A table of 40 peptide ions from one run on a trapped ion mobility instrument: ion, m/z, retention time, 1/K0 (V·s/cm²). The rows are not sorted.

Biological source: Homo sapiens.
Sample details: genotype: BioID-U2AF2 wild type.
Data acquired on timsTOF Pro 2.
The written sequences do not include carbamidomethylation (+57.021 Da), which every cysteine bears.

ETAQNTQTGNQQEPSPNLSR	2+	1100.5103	34.9	1.186
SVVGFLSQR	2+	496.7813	59.2	0.858
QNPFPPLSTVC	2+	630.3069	77.5	0.935
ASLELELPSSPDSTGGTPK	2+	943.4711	69.6	1.150
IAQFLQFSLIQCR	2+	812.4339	89.2	1.090
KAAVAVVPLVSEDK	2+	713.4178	55.1	1.030
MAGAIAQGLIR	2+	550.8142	59.4	0.891
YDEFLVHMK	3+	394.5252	56.8	0.759
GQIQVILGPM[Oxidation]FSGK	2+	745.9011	72.0	1.049
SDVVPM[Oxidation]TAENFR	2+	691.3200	51.6	0.981
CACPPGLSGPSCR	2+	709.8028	38.3	0.994
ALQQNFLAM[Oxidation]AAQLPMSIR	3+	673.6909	91.9	0.955
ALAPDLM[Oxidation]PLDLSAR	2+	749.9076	77.5	1.054
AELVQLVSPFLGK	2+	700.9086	91.9	0.984
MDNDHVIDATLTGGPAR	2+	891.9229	55.8	1.115
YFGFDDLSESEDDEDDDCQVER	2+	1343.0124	76.5	1.311
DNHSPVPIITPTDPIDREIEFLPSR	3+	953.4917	88.8	1.029
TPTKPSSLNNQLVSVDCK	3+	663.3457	48.5	0.886
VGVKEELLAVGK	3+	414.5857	54.3	0.784
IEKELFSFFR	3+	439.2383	76.1	0.831
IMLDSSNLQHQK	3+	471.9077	40.0	0.772
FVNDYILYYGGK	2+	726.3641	73.7	1.018
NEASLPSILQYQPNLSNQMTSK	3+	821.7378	83.2	0.970
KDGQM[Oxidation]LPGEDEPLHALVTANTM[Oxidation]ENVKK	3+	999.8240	58.3	1.192
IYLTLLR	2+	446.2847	71.6	0.857
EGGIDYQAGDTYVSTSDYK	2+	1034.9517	59.3	1.186
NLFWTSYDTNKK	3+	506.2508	58.0	0.811
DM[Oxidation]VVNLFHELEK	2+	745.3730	75.3	1.092
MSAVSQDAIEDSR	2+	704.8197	42.6	1.002
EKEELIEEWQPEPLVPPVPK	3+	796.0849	83.1	1.071
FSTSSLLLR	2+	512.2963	65.3	0.883
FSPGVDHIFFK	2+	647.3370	67.4	0.992
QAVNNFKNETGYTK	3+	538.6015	31.5	0.858
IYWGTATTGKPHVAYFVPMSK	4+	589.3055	68.4	0.958
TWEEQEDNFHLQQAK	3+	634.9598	53.2	0.924
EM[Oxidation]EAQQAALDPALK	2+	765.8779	50.8	1.044
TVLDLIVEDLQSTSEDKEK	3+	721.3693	95.9	0.952
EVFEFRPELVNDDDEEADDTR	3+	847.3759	72.6	0.976
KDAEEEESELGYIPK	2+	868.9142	53.6	1.106
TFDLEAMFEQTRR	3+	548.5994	79.5	0.862